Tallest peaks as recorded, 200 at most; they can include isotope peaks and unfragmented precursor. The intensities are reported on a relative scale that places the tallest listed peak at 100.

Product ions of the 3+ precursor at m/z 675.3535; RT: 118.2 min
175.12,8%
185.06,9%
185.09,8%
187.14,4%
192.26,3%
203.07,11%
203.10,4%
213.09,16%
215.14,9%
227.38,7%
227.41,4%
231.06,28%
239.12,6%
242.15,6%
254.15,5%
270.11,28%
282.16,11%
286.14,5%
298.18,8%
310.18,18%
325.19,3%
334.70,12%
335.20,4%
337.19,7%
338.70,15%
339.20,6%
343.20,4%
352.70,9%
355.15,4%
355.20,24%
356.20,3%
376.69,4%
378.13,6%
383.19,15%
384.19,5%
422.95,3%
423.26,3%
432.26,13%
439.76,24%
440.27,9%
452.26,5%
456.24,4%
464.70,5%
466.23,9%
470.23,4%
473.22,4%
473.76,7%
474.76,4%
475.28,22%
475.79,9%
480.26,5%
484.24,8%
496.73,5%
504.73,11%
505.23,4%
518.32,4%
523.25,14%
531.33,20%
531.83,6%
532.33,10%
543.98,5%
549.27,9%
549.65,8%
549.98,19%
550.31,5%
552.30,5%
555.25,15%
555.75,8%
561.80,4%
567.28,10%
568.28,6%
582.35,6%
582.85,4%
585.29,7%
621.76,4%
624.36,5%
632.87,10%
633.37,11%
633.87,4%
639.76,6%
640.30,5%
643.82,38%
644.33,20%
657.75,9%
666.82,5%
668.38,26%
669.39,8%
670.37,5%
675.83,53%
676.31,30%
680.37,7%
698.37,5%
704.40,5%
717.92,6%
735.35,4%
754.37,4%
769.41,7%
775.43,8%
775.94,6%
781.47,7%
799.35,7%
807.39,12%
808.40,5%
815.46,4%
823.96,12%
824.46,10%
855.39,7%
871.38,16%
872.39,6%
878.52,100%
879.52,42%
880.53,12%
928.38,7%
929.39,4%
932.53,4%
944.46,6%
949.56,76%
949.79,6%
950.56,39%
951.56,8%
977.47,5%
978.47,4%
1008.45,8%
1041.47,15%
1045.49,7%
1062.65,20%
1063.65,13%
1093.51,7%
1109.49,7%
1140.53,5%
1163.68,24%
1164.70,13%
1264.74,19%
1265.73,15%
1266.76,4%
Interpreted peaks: 175.12 -> y1 +R; 432.26 -> y4 +SGI; 531.33 -> y5 +V; 668.38 -> y6 +H; 334.70 -> y6^2+; 781.47 -> y7 +I; 878.52 -> y8 +P; 439.76 -> y8^2+; 949.56 -> y9 +A; 475.28 -> y9^2+; 1062.65 -> y10 +I; 1163.68 -> y11 +T; 582.35 -> y11^2+; 1264.74 -> y12 +T; 632.87 -> y12^2+; 717.92 -> y14^2+ +GL; 775.43 -> y15^2+ +D; 823.96 -> y16^2+ +P; 549.65 -> y16^3+; 231.06 -> b2 +DD; 378.13 -> b3 +F; 932.53 -> y9-NH3; 624.36 -> y12-NH3^2+; 203.07 -> a2; 185.09 -> int. PD-CO; 187.14 -> int. LT-CO; 203.10 -> int. TT; 213.09 -> int. PD; 215.14 -> int. LT; 270.11 -> int. PDG; 286.14 -> int. DGL; 383.19 -> int. PDGL; 484.24 -> int. PDGLT; 585.29 -> int. PDGLTT; 335.20 -> y6^2+ isotope; 384.19 -> int. PDGL isotope; 440.27 -> y8^2+ isotope; 475.79 -> y9^2+ isotope; 532.33 -> y5 isotope; 582.85 -> y11^2+ isotope; 633.37 -> y12^2+ isotope; 633.87 -> y12^2+ 2nd isotope; 669.39 -> y6 isotope; 775.94 -> y15^2+ isotope; 824.46 -> y16^2+ isotope; 879.52 -> y8 isotope; 950.56 -> y9 isotope; 951.56 -> y9 2nd isotope; 1063.65 -> y10 isotope; 1164.70 -> y11 isotope
Peptide: DDFPDGLTTIAPIHVSGIR, confident
Formula: C90H142N24O29 | Mass error: +0.6 ppm | Matched intensity: 52% | Backbone bonds with an ion: 14 of 18 | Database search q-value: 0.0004 | Organism: Streptococcus pneumoniae

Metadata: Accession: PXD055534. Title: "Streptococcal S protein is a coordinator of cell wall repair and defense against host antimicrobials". Source species: Streptococcus pneumoniae D39. The study examines how the conserved streptococcal S protein (Ess) coordinates cell wall repair and modification in Streptococcus pneumoniae. Proteins interacting with the S protein were identified by GFP-Trap pull-down of a GFP-Ess fusion strain compared with a strain expressing GFP alone as a negative control, followed by LC-MS/MS. Sample conditions: strain: D39; material: cell lysate; medium: C+Y medium; time: exponential phase (OD600 0.2); extract: GFP-Trap pull-down. The digestion used trypsin. Measured on Orbitrap Exploris 480.